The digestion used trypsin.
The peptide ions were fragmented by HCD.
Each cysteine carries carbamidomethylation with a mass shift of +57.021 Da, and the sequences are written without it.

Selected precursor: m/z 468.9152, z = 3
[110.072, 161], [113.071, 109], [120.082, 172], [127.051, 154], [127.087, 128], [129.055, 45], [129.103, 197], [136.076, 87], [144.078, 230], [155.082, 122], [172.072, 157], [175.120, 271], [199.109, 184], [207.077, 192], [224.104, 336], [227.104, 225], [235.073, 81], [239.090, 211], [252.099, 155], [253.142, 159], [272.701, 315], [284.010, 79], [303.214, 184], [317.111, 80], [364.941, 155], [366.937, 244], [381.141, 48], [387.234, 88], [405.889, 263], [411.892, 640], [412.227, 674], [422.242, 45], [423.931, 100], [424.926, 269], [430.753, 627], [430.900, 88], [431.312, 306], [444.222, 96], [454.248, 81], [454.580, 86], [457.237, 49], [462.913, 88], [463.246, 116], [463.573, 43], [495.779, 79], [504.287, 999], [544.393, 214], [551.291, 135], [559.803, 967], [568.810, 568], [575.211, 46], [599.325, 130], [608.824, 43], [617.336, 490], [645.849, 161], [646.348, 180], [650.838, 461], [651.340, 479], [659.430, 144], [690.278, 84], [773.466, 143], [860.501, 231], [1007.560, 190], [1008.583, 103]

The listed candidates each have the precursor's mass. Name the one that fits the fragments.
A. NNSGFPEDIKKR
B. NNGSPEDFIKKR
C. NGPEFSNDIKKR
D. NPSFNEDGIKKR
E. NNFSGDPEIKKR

C, peptide NGPEFSNDIKKR.

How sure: 0.99
Peak labels:
* 120.082 = imm(F)
* 127.087 = GP-CO internal
* 144.078 = a2
* 155.082 = GP internal
* 172.072 = b2
* 175.120 = y1
* 199.109 = PE-CO internal
* 227.104 = PE internal
* 252.099 = b3-NH3
* 272.701 = y4(2+)
* 303.214 = y2
* 317.111 = SND internal
* 381.141 = b4-NH3
* 387.234 = y6(2+)
* 411.892 = y10(3+)
* 412.227 = y10(3+) 13C
* 422.242 = y7-NH3(2+)
* 430.753 = y7(2+)
* 430.900 = y11(3+)
* 431.312 = y3
* 462.913 = precursor-H2O(3+)
* 463.246 = precursor-NH3(3+)
* 495.779 = y8-NH3(2+)
* 504.287 = y8(2+)
* 544.393 = y4
* 559.803 = y9-H2O(2+)
* 568.810 = y9(2+)
* 608.824 = y10-NH3(2+)
* 617.336 = y10(2+)
* 645.849 = y11(2+)
* 646.348 = y11(2+) 13C
* 659.430 = y5
* 690.278 = PEFSND internal
* 773.466 = y6
* 860.501 = y7
* 1007.560 = y8